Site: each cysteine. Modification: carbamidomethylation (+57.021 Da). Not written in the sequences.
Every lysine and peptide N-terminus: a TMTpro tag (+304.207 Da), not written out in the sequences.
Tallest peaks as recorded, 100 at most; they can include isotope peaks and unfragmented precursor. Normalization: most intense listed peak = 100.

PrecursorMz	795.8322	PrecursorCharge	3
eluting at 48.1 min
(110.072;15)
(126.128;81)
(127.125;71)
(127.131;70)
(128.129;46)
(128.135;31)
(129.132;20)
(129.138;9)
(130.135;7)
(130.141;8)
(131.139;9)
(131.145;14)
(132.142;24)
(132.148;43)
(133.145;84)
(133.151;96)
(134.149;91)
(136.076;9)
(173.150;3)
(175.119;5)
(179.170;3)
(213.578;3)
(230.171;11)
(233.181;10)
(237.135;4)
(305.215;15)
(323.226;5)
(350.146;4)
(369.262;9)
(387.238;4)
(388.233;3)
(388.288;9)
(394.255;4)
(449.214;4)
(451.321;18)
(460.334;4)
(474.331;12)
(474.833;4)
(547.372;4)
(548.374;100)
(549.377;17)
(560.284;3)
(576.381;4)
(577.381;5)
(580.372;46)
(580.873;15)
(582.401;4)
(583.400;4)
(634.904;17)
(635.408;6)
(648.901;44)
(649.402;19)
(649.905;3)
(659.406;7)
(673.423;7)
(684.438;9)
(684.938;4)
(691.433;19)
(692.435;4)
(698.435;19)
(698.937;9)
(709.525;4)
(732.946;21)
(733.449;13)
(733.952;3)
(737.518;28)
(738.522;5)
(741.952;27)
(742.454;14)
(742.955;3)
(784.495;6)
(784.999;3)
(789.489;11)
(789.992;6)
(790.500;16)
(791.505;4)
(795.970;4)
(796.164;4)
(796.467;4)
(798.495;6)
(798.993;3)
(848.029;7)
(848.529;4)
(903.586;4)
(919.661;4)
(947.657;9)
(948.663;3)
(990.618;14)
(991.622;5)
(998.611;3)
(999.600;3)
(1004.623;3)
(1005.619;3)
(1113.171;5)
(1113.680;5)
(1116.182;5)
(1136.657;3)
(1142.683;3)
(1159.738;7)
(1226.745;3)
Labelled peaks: 451.321: y1 +K | 548.374: y2 +P | 691.433: y3 +E[Methyl] | 790.500: y4 +V | 903.586: y5 +I | 990.618: y6 +S | 1226.745: y8 +HV | 737.518: b1 +K | 369.262: b1^2 | 947.657: b3 +PL | 474.331: b3^2 | 1159.738: b5 +PD | 580.372: b5^2 | 648.901: b6^2 +H | 698.435: b7^2 +V | 741.952: b8^2 +S | 798.495: b9^2 +I | 848.029: b10^2 +V | 673.423: y3-18 | 387.238: y4-17^2 | 732.946: b8-18^2 | 789.489: b9-18^2 | 709.525: a1 | 919.661: a3 | 237.135: internal HV | 350.146: internal PDH | 449.214: internal PDHV | 560.284: internal PLPDH | 110.072: imm. H | 305.215: tag ion | 126.128: tag reporter | 127.125: tag reporter | 127.131: tag reporter | 128.129: tag reporter | 128.135: tag reporter | 129.132: tag reporter | 129.138: tag reporter | 130.135: tag reporter | 130.141: tag reporter | 131.139: tag reporter | 131.145: tag reporter | 132.142: tag reporter | 132.148: tag reporter | 133.145: tag reporter | 133.151: tag reporter | 134.149: tag reporter | 474.833: b3^2 iso1 | 549.377: y2 iso1 | 580.873: b5^2 iso1 | 649.402: b6^2 iso1 | 649.905: b6^2 iso2 | 692.435: y3 iso1 | 698.937: b7^2 iso1 | 733.449: b8-18^2 iso1 | 733.952: b8-18^2 iso2 | 738.522: b1 iso1 | 742.454: b8^2 iso1 | 742.955: b8^2 iso2 | 789.992: b9-18^2 iso1 | 791.505: y4 iso1 | 798.993: b9^2 iso1 | 848.529: b10^2 iso1 | 948.663: b3 iso1 | 991.622: y6 iso1
Call: KPLPDHVSIVE[Methyl]PK
Confidence: strong
Chemical formula: C92[13C]21H188N20[15N]6O28 | Theoretical neutral mass: 2384.4613 Da | Share of listed intensity explained: 88% | Bonds covered: 10 of 12 | From protein: Small ribosomal subunit protein uS3 (RPS3, P23396) | Location: 202-214 | Organism: Homo sapiens

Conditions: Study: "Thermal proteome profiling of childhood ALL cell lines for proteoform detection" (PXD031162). Organism of origin: Homo sapiens. Sample conditions: material: cells; health: childhood B cell precursor acute lymphoblastic leukemia; extract: soluble protein after heat treatment; fraction: 55. Peptides were generated by digestion with trypsin. Recorded with HCD fragmentation (instrument: Q Exactive HF).